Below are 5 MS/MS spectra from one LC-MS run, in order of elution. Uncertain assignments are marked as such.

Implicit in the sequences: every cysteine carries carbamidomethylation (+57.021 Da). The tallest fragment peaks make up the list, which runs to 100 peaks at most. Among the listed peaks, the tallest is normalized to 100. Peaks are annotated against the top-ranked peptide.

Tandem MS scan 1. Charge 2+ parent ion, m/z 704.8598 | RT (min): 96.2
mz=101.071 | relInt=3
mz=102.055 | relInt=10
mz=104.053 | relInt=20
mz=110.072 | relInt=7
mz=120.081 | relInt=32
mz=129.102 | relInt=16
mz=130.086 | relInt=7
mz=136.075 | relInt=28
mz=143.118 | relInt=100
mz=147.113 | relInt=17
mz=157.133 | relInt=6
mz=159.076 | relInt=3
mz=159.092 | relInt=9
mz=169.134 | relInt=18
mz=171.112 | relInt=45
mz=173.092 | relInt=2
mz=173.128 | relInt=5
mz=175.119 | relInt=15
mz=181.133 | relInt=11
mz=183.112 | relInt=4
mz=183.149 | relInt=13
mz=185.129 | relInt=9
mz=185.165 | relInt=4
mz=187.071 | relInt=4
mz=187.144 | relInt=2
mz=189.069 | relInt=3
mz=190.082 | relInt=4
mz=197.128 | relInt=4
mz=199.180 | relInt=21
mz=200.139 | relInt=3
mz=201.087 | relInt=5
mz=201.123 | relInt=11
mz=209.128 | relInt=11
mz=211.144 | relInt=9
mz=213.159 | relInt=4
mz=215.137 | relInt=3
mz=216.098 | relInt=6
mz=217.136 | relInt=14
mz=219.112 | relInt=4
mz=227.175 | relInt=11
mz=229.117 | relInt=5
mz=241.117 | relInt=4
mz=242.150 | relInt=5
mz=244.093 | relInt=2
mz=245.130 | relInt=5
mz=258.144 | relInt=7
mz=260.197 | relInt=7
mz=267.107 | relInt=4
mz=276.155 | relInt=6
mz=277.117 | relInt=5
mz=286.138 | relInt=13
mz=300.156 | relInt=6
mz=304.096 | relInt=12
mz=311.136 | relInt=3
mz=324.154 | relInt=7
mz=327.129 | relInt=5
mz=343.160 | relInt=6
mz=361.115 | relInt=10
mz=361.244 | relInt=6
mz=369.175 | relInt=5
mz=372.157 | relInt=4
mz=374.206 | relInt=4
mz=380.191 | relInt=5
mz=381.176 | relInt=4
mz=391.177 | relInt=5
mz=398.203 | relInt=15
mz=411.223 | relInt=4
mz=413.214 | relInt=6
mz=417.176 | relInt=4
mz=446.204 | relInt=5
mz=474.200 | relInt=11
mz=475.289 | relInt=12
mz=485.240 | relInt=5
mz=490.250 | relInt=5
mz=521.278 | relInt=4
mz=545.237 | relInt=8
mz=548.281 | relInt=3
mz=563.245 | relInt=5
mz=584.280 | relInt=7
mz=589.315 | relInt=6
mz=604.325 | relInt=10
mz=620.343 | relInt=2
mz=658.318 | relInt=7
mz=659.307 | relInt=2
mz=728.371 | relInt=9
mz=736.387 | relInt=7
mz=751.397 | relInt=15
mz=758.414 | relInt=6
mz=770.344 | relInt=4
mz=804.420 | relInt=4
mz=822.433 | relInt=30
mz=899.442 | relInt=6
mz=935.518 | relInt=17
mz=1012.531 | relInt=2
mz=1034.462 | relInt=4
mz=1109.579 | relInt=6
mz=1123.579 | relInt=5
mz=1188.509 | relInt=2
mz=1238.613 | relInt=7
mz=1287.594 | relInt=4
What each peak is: Imm-E (102.055); Imm-M (104.053); Imm-F (120.081); y1-H2O+ (129.102); y1-NH3+ (130.086); a2+ (143.118); y1+ (147.113); internal-IA-CO (157.133); b2+ (171.112); internal-IA (185.129); internal-TI-CO (187.144); internal-GM (189.069); internal-TI-H2O (197.128); internal-ID-CO (201.123); internal-TI (215.137); internal-NT (216.098); internal-MI-CO (217.136); internal-AF (219.112); internal-ID (229.117); internal-EN (244.093); internal-MI (245.130); a3+ (258.144); y2+ (260.197); internal-FE (277.117); b3+ (286.138); internal-DGM (304.096); b4+ (343.160); y3+ (361.244); a5+ (446.204); b5+ (474.200); y4+ (475.289); y5+ (604.325); b7+ (658.318); y6+ (751.397); y7-H2O+ (804.420); y7+ (822.433); y8+ (935.518); y10+ (1123.579); y11+ (1238.613)
Top hit: GIDGMIAFENTIK, probability 99%

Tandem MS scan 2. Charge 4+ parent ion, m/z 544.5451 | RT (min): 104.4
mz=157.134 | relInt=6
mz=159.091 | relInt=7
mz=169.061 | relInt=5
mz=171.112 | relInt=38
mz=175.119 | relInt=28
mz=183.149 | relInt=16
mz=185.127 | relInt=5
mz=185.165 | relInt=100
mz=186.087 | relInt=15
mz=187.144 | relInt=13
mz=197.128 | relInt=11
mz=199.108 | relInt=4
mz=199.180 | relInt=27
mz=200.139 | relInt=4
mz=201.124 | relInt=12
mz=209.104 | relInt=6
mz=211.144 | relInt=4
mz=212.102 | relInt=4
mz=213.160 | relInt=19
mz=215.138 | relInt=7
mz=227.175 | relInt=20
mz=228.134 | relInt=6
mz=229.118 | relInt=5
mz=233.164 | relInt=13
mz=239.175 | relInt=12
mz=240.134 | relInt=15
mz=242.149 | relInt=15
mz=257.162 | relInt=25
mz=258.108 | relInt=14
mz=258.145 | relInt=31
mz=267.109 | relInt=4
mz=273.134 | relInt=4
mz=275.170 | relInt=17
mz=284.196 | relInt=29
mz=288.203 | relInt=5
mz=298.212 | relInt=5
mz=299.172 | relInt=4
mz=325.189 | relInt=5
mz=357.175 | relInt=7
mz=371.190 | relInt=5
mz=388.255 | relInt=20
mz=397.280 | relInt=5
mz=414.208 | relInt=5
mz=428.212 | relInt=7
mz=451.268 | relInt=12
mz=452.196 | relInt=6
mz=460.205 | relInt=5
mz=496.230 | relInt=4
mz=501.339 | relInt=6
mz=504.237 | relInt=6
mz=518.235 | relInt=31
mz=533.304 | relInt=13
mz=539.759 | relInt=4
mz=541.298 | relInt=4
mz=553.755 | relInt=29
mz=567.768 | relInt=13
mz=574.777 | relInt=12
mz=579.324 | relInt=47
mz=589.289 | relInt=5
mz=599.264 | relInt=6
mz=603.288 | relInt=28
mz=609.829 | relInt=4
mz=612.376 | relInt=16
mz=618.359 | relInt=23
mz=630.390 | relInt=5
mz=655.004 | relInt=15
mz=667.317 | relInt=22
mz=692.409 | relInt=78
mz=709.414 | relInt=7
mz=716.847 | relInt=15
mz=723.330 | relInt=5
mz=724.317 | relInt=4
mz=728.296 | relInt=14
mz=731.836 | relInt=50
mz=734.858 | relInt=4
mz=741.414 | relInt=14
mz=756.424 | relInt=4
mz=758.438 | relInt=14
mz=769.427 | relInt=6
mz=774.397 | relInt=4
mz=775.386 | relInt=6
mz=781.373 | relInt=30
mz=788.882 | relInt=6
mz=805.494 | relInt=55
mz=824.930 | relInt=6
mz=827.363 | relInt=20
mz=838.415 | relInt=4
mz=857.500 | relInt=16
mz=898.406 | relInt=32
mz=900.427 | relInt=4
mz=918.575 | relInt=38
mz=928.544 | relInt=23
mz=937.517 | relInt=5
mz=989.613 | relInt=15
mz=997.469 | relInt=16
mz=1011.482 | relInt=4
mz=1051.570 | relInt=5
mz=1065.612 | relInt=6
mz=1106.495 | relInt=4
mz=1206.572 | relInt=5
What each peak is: a2+ (185.165); b2+ (213.160); y2-H2O+ (257.162); y2-NH3+ (258.145); y2+ (275.170); internal-AVQ (299.172); internal-VQE (357.175); internal-QEI (371.190); y3+ (388.255); internal-AVQE (428.212); y4+ (501.339); y9++ (533.304); y5-H2O+ (612.376); y11++ (618.359); y17+++ (655.004); y6-NH3+ (741.414); y6+ (758.438); y7+ (857.500); y8+ (928.544); y9+ (1065.612)
Top hit: IVGQEHFEVAHAVQEILQK, probability 99%

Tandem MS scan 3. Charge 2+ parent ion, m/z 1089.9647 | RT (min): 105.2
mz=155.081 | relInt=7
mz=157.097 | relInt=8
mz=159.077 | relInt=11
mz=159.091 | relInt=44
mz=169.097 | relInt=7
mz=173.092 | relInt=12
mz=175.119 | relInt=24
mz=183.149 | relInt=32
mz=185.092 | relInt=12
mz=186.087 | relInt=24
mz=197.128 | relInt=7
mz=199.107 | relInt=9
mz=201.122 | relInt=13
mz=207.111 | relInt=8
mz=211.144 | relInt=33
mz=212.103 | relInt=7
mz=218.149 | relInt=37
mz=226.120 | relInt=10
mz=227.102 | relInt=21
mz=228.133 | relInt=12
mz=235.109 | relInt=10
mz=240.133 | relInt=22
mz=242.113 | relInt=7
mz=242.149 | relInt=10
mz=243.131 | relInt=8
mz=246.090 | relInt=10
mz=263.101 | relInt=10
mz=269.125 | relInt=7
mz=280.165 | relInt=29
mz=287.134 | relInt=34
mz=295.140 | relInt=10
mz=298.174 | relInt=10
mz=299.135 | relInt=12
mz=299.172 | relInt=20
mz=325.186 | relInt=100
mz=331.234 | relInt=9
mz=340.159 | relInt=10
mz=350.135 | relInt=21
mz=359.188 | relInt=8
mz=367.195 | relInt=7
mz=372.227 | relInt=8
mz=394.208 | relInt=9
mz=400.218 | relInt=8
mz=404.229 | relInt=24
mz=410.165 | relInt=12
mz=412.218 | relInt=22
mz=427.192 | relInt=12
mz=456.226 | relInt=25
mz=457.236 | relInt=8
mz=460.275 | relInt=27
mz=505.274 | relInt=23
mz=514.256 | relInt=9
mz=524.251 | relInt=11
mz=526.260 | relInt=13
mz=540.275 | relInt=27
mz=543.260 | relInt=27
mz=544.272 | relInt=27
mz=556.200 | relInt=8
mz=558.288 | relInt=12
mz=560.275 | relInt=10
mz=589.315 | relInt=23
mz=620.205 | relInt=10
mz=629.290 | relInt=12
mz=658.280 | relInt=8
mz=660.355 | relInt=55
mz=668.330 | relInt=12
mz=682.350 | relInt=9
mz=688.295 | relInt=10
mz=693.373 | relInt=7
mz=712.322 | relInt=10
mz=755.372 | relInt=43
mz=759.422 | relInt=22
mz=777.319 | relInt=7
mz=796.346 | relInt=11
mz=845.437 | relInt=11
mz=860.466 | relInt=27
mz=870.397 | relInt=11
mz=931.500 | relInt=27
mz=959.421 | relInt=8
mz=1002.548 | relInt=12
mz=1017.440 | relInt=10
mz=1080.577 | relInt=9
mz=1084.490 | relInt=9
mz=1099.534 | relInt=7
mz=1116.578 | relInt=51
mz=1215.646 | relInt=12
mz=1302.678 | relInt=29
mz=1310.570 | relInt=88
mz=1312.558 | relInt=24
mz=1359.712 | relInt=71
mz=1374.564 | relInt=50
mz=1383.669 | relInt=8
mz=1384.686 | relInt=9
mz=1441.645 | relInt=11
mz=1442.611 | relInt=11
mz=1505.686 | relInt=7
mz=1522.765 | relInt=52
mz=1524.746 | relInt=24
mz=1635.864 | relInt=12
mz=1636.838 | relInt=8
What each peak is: Imm-W (159.091); y2-NH3+ (201.122); y2+ (218.149); a2+ (235.109); b2+ (263.101); b3+ (350.135); y3+ (404.229); y4+ (505.274); b5+ (560.275); y5+ (668.330); y6+ (755.372); y7+ (870.397); y8+ (1017.440); y11-CH4SO+ (1310.570); y11+ (1374.564)
Top hit: FDSPLNMPEMM(+15.99)DSYTWAK, probability 80%; or FDSPLNMPEM(+15.99)MDSYTWAK, probability 20%
Localization is not certain.
Probably co-isolated: VSATGQLYGSVNAATVAEELAK, 2+, precursor 1090.07. Ions: y3+ (331.234); y4+ (460.275); b6+ (544.272); y5+ (589.315); y6+ (660.355); y7+ (759.422); y8+ (860.466); y10+ (1002.548); y14+ (1359.712); y15+ (1522.765); y16+ (1635.864)

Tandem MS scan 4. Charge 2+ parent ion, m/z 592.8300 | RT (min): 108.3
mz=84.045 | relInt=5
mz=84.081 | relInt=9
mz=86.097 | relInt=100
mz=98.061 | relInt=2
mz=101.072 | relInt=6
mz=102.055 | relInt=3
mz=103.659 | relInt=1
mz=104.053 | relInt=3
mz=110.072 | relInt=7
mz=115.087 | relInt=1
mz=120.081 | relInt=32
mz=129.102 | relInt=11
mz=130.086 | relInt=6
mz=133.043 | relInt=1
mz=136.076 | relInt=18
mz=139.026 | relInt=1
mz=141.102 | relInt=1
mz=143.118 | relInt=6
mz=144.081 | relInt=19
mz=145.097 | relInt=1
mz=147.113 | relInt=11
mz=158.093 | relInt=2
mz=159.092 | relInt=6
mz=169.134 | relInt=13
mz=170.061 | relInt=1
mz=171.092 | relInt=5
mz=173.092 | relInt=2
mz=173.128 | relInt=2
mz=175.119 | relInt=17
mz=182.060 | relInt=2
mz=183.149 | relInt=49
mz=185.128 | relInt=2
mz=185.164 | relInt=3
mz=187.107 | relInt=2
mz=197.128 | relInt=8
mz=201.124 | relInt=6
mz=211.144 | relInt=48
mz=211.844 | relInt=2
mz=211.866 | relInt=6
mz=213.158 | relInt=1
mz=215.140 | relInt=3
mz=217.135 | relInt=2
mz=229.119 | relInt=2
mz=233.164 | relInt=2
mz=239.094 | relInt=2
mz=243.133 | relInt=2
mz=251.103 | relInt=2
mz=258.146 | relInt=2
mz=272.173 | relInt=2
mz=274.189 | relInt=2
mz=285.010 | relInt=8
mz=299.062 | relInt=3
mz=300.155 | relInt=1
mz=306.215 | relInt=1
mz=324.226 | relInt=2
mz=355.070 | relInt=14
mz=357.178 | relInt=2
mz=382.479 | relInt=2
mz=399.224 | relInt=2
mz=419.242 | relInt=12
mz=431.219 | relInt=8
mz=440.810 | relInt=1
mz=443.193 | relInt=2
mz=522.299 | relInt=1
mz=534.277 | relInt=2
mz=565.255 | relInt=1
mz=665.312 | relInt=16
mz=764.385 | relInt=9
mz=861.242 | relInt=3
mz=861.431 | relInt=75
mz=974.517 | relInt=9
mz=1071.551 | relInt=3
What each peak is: Imm-L/I (86.097); Imm-M (104.053); y1-NH3+ (158.093); internal-PV-CO (169.134); y1+ (175.119); a2+ (183.149); internal-PV (197.128); b2+ (211.144); b3-H2O+ (306.215); b3+ (324.226); y3+ (419.242); y7++ (431.219); internal-PVMD (443.193); y4+ (534.277); y5+ (665.312); y6+ (764.385); y7+ (861.431); y8+ (974.517); y9+ (1071.551)
Top hit: LPIPVMDMIR, probability 99%

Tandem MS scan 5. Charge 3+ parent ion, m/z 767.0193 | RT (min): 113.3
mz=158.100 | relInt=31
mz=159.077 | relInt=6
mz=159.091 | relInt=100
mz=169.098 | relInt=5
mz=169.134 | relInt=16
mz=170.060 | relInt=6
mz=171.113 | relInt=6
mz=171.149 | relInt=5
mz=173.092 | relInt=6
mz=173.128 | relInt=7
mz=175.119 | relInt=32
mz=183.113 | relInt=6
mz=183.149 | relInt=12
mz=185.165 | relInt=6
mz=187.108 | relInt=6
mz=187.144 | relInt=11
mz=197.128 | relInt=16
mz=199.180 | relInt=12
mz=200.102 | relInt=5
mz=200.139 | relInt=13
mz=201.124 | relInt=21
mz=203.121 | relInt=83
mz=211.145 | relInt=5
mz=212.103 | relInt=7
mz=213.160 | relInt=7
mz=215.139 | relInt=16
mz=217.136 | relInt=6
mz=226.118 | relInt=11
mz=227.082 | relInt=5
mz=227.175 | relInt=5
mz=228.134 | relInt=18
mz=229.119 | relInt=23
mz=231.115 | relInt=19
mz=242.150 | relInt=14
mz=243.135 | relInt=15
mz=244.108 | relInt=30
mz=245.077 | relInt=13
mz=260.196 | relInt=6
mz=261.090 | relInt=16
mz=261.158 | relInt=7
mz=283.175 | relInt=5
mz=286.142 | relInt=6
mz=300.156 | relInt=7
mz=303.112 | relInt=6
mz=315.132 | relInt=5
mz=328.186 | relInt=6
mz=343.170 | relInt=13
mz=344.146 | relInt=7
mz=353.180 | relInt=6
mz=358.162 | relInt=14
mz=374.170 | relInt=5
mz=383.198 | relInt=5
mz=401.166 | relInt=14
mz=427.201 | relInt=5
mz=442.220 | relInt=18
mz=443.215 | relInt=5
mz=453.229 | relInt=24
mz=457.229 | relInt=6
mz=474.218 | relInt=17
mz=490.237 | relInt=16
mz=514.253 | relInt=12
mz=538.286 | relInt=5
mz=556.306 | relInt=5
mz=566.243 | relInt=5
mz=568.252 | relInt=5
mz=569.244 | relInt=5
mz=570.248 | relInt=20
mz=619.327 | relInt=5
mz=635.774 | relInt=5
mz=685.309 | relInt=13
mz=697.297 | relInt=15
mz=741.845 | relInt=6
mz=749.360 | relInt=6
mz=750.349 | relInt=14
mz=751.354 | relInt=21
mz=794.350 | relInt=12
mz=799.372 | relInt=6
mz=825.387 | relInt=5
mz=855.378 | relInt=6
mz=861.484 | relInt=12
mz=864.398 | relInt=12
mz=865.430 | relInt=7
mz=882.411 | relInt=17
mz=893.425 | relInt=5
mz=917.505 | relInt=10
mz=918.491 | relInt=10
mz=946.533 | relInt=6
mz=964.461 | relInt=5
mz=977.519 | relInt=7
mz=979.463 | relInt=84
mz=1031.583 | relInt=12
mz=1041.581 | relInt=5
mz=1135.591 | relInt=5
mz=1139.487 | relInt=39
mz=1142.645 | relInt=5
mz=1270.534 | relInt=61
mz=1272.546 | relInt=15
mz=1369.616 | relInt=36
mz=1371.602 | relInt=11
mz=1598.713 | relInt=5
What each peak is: Imm-W (159.091); y1+ (175.119); internal-IV-CO (185.165); internal-VE-CO (201.124); a2+ (203.121); internal-IV (213.160); internal-VE (229.119); b2+ (231.115); internal-WG (244.108); internal-ED (245.077); internal-PGK (283.175); internal-GVE (286.142); internal-DIV (328.186); internal-VED (344.146); internal-EDI (358.162); internal-GVED (401.166); y3+ (453.229); internal-VEDI (457.229); b4+ (474.218); y8++ (490.237); y4+ (568.252); y9++ (570.248); y10++ (635.774); y11++ (685.309); y5+ (697.297); y12++ (741.845); y13++ (799.372); y6+ (825.387); y14-NH3++ (855.378); y7-H2O+ (864.398); y7+ (882.411); y8+ (979.463); y9+ (1139.487); y10+ (1270.534); y11+ (1369.616)
Top hit: MVWGVEDIVMCPGKEDMFR, probability 99%

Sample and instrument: Experimental condition: organism: human gut metagenome; material: feces. Cleaved with trypsin. Instrument | Q Exactive HF.